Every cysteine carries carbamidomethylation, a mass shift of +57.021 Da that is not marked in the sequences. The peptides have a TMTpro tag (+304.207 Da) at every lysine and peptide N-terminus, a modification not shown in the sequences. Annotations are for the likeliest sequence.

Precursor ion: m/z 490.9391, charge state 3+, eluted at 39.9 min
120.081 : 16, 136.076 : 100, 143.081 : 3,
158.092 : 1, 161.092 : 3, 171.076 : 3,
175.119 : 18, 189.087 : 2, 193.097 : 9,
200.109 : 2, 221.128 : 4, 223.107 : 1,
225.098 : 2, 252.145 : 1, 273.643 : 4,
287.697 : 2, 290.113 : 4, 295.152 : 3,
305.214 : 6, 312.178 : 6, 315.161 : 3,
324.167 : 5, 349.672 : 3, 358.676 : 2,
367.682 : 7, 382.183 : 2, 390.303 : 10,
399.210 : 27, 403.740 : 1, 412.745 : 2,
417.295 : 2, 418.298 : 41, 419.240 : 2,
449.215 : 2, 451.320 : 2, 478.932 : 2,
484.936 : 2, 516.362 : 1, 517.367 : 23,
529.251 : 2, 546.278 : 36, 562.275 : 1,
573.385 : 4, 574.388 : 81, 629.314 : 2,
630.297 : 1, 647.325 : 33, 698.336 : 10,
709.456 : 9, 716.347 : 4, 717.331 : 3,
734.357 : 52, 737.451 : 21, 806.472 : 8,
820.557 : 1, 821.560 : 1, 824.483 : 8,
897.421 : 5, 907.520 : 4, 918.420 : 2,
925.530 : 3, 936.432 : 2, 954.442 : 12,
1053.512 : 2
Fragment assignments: 175.119 [y1], 312.178 [y2], 399.210 [y3], 200.109 [y3++], 546.278 [y4], 273.643 [y4++], 647.325 [y5], 324.167 [y5++], 734.357 [y6], 367.682 [y6++], 897.421 [y7], 449.215 [y7++], 954.442 [y8], 1053.512 [y9], 418.298 [b1], 517.367 [b2], 574.388 [b3], 737.451 [b4], 824.483 [b5], 925.530 [b6], 158.092 [y1-NH3], 295.152 [y2-NH3], 382.183 [y3-NH3], 529.251 [y4-NH3], 629.314 [y5-H2O], 630.297 [y5-NH3], 315.161 [y5-H2O++], 716.347 [y6-H2O], 717.331 [y6-NH3], 358.676 [y6-H2O++], 936.432 [y8-H2O], 806.472 [b5-H2O], 907.520 [b6-H2O], 390.303 [a1], 709.456 [a4], 484.936 [prec-H2O+++], 161.092 [internal ST-CO], 171.076 [internal ST-H2O], 189.087 [internal ST], 225.098 [internal SH], 120.081 [immonium F], 136.076 [immonium Y], 305.214 [intact tag]
Top hit: LVGYSTFSHR (prob. 99%)
Modified residues: only the fixed ones
Calculated mass: 1469.7952 Da
Explained intensity: 90%
Bond coverage: 9 of 9
Organism: Mus musculus
Measured neutral mass: 1469.795 Da
Order not shown by the fragments: none

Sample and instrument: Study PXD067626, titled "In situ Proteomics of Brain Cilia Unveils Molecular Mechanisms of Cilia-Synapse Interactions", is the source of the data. Source species: Mus musculus. Protease for the digest: trypsin. For these spectra the fragmentation method was HCD.